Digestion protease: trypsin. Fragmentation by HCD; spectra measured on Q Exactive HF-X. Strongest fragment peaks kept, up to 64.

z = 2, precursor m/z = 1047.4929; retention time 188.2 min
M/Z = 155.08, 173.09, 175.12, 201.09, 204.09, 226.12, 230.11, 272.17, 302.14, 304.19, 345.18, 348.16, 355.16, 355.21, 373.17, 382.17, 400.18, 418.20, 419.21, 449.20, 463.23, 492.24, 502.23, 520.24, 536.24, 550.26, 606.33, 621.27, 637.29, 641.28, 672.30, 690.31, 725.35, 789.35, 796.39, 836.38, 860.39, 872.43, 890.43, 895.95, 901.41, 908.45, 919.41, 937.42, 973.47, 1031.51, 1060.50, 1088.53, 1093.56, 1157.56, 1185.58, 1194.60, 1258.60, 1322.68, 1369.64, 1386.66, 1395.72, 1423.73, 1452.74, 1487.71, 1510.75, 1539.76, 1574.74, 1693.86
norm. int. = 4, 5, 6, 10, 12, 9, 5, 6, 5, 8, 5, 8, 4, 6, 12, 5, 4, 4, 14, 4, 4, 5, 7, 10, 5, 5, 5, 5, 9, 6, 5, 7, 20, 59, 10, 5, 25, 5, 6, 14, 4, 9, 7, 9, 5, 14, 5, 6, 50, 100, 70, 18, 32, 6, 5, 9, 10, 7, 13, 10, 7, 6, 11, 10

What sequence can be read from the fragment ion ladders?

The precursor sits at m/z 1047.4929 with charge 2+, so the neutral mass is 2092.971 Da.

y-ion ladder, read starting at the C-terminus, from H2O plus a proton (19.018):
y1 175.12: +156.10 = R
y2 272.17: +97.05 = P
y3 419.21: +147.04 = M(+15.99)
y5 621.27: +202.06 = a gap that fits A + M, or D + S (order open)
y7 789.35: +168.08 = a gap that fits A + P (order open)
y8 860.39: +71.04 = A
y9 973.47: +113.08 = L/I
y10 1060.50: +87.03 = S
y11 1157.56: +97.06 = P
y12 1258.60: +101.04 = T
y13 1386.66: +128.06 = Q
y14 1487.71: +101.05 = T
y15 1574.74: +87.03 = S
Spacing between the final y ion and MH+: 519.24 = a gap, left open

b-ion ladder, read starting at the N-terminus, from a single proton (1.007):
b2 173.09: +172.08 = a gap that fits A + T (order open)
b4 373.17: +200.08 = a gap that fits A + E (order open)
b5 520.24: +147.07 = F
b(n) 836.38: +316.14 = a gap, left open
b(n) 937.42: +101.04 = T

Combined: [gap 172.08][gap 200.08]FSTQTPSLA[gap 168.08][gap 202.06]M[Oxidation]PR. These steps give only the mass of each gap. Leu and Ile weigh the same, so both are written L.

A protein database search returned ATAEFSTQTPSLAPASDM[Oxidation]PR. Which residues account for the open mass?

172.08: AT, 172.085 by calculation
200.08: AE, 200.080 by calculation
168.08: PA, 168.090 by calculation
202.06: SD, 202.059 by calculation
Whole peptide: calculated 2092.974 Da, measured 2092.971.

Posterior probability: 0.99
Annotated peaks: 155.08 b2-H2O | 173.09 b2 | 175.12 y1 | 201.09 internal AE | 226.12 b3-H2O | 230.11 internal TQ | 272.17 y2 | 345.18 a4 | 348.16 internal AEF | 355.16 b4-H2O | 355.21 y3-CH4SO | 373.17 b4 | 419.21 y3 | 449.20 internal TAEF | 492.24 a5 | 502.23 b5-H2O | 520.24 b5 | 621.27 y5 | 690.31 b7-H2O | 725.35 y7-CH4SO | 789.35 y7 | 796.39 y8-CH4SO | 836.38 b8 | 860.39 y8 | 919.41 b9-H2O | 937.42 b9 | 973.47 y9 | 1060.50 y10 | 1093.56 y11-CH4SO | 1157.56 y11 | 1194.60 y12-CH4SO | 1258.60 y12 | 1369.64 y13-NH3 | 1386.66 y13 | 1487.71 y14 | 1510.75 y15-CH4SO | 1574.74 y15